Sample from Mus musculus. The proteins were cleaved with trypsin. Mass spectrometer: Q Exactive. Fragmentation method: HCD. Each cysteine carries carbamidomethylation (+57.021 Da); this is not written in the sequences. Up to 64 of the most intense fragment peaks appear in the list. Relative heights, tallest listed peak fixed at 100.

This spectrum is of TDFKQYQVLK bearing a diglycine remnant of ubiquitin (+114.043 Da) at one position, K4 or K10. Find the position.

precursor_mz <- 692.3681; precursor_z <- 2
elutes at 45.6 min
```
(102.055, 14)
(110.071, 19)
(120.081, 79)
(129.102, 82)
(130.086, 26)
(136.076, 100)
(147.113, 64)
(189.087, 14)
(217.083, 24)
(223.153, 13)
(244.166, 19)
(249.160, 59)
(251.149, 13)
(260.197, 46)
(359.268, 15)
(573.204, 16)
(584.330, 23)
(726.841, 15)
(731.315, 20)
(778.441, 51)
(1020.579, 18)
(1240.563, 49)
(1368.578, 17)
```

The ion evidence from y(1) at 147.113, y(2) at 260.197 and y(6) at 778.441 matches a modified K4 and not a modification on K10. K4 carries the modification: TDFK[GG]QYQVLK.

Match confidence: high
Peak labels: immonium Y 136.076, y(1)-H2O 129.102, immonium F 120.081, y(1) 147.113, y(6) 778.441, y(2) 260.197, y(1)-NH3 130.086, b(2) 217.083, y(8)²⁺ 584.330, y(7) 1020.579, y(3) 359.268, a(2) 189.087